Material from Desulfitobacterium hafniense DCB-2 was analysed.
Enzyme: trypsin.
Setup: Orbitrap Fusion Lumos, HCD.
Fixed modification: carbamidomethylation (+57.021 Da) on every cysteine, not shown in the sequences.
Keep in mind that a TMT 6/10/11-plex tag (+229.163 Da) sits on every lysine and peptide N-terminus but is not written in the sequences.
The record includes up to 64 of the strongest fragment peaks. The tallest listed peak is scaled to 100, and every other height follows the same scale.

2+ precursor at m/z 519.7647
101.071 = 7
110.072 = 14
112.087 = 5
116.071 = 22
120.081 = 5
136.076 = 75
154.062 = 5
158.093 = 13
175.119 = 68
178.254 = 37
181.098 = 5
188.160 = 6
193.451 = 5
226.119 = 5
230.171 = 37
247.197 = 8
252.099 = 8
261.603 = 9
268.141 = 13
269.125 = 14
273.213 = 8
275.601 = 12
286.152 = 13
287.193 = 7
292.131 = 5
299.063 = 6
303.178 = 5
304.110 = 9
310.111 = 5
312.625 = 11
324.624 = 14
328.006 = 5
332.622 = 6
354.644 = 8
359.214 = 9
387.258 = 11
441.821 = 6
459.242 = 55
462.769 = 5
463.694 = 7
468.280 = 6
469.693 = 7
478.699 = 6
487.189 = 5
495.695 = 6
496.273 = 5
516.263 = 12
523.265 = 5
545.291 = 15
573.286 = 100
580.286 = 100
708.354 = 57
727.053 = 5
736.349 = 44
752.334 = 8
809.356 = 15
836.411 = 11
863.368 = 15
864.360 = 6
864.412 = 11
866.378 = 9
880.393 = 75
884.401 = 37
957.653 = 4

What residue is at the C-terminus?
Arginine, symbol R.

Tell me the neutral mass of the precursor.
Evaluating 2 × (m/z − 1.00728) gives 1037.515 Da.

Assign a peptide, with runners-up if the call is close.
GGN[+0.9840]GGYQR [99%]

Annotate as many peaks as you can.
101.071,Q immonium
112.087,R-NH3 immonium
136.076,Y immonium
158.093,y1-NH3
175.119,y1
230.171,cleaved tag
286.152,y2-NH3
287.193,b1
292.131,int YQ
303.178,y2
459.242,b3
516.263,b4
523.265,y4
545.291,a5
573.286,b5
580.286,y5
708.354,a6
736.349,b6
752.334,y7
836.411,a7
864.412,b7